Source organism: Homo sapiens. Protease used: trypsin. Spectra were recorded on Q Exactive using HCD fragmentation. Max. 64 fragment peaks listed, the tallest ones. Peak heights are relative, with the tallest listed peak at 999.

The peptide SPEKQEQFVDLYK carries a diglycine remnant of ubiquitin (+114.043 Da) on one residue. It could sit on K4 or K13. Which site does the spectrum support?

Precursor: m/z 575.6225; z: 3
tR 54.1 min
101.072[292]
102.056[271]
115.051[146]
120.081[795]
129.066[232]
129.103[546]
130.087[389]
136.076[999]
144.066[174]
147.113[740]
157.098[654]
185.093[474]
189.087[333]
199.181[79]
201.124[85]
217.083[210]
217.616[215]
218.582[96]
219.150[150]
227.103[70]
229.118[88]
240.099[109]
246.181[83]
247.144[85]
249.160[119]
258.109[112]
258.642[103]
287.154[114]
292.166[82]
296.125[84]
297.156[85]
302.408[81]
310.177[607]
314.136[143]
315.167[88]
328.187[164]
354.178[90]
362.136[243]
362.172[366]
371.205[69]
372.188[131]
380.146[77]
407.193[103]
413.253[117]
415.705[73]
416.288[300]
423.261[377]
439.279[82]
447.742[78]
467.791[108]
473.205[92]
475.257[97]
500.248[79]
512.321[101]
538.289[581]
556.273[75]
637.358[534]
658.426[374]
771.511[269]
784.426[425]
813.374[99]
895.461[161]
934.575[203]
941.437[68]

Localization to K4 is in line with y1+ at 147.113, y2+ at 310.177 and y4+ at 538.289; localization to K13 is not. The site of modification is K4; the peptide is SPEK[GG]QEQFVDLYK.

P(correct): 99%
Fragment ions: 101.072 = imm. Q; 102.056 = imm. E; 120.081 = imm. F; 129.103 = y1-H2O+; 130.087 = y1-NH3+; 136.076 = imm. Y; 147.113 = y1+; 157.098 = a2+; 185.093 = b2+; 201.124 = internal DL-CO; 219.150 = internal FV-CO; 227.103 = internal PE; 229.118 = internal DL; 240.099 = internal QE-H2O; 247.144 = internal FV; 258.109 = internal QE; 292.166 = y2-H2O+; 296.125 = b3-H2O+; 310.177 = y2+; 314.136 = b3+; 328.187 = internal VDL; 354.178 = internal EK[GG]-H2O; 362.172 = internal FVD; 371.205 = internal K[GG]Q; 372.188 = internal EK[GG]; 407.193 = b6++; 423.261 = y3+; 447.742 = y7-H2O++; 475.257 = internal FVDL; 500.248 = internal EK[GG]Q; 538.289 = y4+; 556.273 = b4+; 637.358 = y5+; 784.426 = y6+; 813.374 = b6+; 895.461 = y7-NH3+; 941.437 = b7+